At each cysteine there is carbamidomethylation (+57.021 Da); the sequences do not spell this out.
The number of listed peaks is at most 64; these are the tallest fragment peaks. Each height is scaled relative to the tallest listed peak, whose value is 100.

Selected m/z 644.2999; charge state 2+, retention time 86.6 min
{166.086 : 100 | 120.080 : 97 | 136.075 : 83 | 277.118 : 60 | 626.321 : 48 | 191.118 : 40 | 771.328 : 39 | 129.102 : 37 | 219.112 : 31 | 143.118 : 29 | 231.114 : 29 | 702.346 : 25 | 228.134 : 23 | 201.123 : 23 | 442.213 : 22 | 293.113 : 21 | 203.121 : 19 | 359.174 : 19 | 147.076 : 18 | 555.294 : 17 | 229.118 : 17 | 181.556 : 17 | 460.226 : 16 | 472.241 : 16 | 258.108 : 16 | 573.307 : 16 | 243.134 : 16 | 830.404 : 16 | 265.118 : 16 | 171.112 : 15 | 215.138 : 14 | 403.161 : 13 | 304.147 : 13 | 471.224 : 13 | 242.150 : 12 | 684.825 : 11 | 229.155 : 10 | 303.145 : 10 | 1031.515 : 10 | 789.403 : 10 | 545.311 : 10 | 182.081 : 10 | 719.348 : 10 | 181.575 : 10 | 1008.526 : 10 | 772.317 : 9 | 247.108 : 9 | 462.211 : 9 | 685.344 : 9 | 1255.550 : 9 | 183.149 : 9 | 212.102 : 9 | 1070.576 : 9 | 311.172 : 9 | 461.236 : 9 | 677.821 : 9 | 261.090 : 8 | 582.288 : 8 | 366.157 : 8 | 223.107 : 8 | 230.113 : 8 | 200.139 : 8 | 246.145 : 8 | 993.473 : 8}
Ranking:
- MVQTLEQYEF [0.99]
Chemical formula: C58H86N12O19S
Theoretical neutral mass: 1286.5853 Da
Backbone bonds with an ion: 8 of 9
Measured neutral mass: 1286.585 Da
Stretches of unproven order: M1-V2
Fragment matches:
- y1, 166.09
- F immonium, 120.08
- Y immonium, 136.08
- y2-H2O, 277.12
- b2, 231.11
- b6, 702.35
- internal VQ, 228.13
- b4-H2O, 442.21
- internal YE, 293.11
- a2, 203.12
- b3, 359.17
- b5-H2O, 555.29
- b4, 460.23
- internal QTLE, 472.24
- internal EQ, 258.11
- b5, 573.31
- internal LE, 243.13
- b7, 830.40
- internal YE-CO, 265.12
- internal TL, 215.14
- a5, 545.31
- internal QT-H2O, 212.10
- internal QT, 230.11
- internal VQ-CO, 200.14
- b8, 993.47

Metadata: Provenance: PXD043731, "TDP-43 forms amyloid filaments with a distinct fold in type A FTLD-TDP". This sample is of Homo sapiens origin. Digestion enzyme: chymotrypsin. MS2 spectra: HCD, acquired on Orbitrap Eclipse.